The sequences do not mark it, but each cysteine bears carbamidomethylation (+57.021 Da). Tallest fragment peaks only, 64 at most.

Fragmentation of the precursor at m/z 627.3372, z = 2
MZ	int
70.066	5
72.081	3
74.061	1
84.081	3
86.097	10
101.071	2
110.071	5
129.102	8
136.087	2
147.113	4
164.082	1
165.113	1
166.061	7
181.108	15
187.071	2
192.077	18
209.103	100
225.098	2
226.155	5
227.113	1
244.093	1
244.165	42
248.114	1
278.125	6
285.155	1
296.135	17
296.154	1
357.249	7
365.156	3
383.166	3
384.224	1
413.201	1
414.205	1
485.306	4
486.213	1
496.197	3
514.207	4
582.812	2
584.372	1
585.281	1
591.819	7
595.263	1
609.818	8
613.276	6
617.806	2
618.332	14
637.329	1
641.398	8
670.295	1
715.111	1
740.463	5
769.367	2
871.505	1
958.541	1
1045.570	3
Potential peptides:
#1 AHSSMVGVQLPK 0.99
Modified residues: none
Theoretical neutral mass: 1252.6598 Da
Mass error: +0.0 ppm
Cleavages seen: 11 of 11
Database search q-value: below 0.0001
Taxon: Cryptococcus neoformans
Measured neutral mass: 1252.660 Da
Assigned peaks:
70.066 imm(P)
72.081 imm(V)
84.081 imm(K-NH3)
86.097 imm(L/I)
101.071 imm(Q)
110.071 imm(H)
129.102 y1-H2O
147.113 y1
181.108 a2
209.103 b2
225.098 int. HS
226.155 y2-H2O
244.165 y2
278.125 b3-H2O
285.155 int. GVQ
296.135 b3
357.249 y3
365.156 b4-H2O
383.166 b4
384.224 int. VGVQ
485.306 y4
486.213 a5
496.197 b5-H2O
514.207 b5
582.812 y11-H2O++
584.372 y5
585.281 a6
591.819 y11++
595.263 b6-H2O
613.276 b6
618.332 precursor-H2O++
641.398 y6
670.295 b7
740.463 y7
769.367 b8
871.505 y8
958.541 y9
1045.570 y10

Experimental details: The sample comes from Cryptococcus neoformans VNI. Sample details: strain: clinical isolate 2807 (VNI); material: cytoplasmic protein extract of yeast cells; medium: minimal medium. The protease used was trypsin. Instrument: Q Exactive HF.